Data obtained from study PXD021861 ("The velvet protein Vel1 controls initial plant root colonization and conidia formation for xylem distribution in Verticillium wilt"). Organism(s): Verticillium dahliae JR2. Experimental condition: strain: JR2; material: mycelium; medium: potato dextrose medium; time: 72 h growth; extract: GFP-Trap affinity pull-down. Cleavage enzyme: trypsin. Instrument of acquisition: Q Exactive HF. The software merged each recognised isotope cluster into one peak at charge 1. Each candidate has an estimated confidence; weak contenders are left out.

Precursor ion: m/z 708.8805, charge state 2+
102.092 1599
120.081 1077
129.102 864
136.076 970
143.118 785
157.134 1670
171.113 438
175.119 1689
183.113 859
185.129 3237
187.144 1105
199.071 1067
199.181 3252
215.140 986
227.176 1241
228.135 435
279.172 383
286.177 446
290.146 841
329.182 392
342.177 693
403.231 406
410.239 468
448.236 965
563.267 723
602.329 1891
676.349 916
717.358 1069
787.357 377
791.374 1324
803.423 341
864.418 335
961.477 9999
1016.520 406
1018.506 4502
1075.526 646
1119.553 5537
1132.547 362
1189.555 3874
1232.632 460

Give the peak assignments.
448.24: y(4), 563.27: y(5), 676.35: y(6), 791.37: y(7), 961.48: y(9), 1018.51: y(10), 1119.55: y(11), 1232.63: y(12), 185.13: b(2), 129.10: y(1)-H2O, 329.18: y(3)-H2O, 157.13: a(2), 143.12: internal-GL-CO, 171.11: internal-GL, 187.14: internal-IT-CO, 215.14: internal-IT, 228.14: internal-GGL, 286.18: internal-AIT

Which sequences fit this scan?
LAITGGLDLDTEAK [almost certain]

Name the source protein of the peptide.
alpha-glucosidase (BJF96_g9367, A0AA44WAF9), residues 141 to 154 (shared; other genes: 1).

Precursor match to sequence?
The theoretical value, m/z 708.8827, yields a relative error of -3.1 ppm.

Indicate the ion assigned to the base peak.
It is y(9) at m/z 961.477: the last 9 residues (GLDLDTEAK), charge 1+.